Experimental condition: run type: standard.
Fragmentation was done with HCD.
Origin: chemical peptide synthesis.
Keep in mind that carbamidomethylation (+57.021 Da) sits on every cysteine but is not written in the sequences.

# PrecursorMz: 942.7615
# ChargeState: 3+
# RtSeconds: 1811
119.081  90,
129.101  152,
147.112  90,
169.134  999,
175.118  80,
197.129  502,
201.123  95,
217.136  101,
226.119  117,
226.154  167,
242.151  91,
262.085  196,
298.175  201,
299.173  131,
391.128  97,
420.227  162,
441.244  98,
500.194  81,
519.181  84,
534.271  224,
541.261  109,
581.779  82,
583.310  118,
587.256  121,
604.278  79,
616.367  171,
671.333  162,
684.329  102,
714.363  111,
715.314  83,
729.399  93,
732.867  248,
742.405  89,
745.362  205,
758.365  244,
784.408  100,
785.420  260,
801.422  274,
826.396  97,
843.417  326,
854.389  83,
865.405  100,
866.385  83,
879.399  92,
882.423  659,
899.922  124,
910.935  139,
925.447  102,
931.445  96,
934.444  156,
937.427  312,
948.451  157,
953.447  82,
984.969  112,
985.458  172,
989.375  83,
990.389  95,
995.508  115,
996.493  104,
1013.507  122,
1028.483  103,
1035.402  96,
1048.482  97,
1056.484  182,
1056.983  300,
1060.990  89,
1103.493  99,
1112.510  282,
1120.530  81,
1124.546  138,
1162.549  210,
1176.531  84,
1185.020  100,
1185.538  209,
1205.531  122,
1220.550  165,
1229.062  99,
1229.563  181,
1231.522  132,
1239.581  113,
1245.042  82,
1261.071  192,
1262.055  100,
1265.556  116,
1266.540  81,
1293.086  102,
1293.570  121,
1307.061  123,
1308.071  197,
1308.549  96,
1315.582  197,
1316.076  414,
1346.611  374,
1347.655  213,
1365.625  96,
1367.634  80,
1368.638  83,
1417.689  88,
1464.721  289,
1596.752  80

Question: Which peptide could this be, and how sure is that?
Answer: PVTCEQGCGLEMPKDELPNHNCIK (confidence 0.99)

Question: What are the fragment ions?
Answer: 129.10 y(1)-H2O, 147.11 y(1), 169.13 a(2), 197.13 b(2), 298.18 b(3), 391.13 internal-TCE, 420.23 y(3), 534.27 y(4), 583.31 internal-PKDEL, 587.26 b(5), 671.33 y(5), 684.33 y(11)++, 715.31 b(6), 732.87 y(12)++, 854.39 y(14)-NH3++, 865.41 y(7)-NH3, 882.42 y(7), 910.94 y(15)-NH3++, 989.38 b(9), 995.51 y(8), 1056.48 y(18)++, 1056.98 y(18)++ 13C, 1120.53 y(19)++, 1124.55 y(9), 1176.53 y(20)-NH3++, 1185.02 y(20)++, 1231.52 b(11), 1239.58 y(10), 1307.06 y(22)-NH3++, 1315.58 y(22)++, 1316.08 y(22)++ 13C, 1464.72 y(12)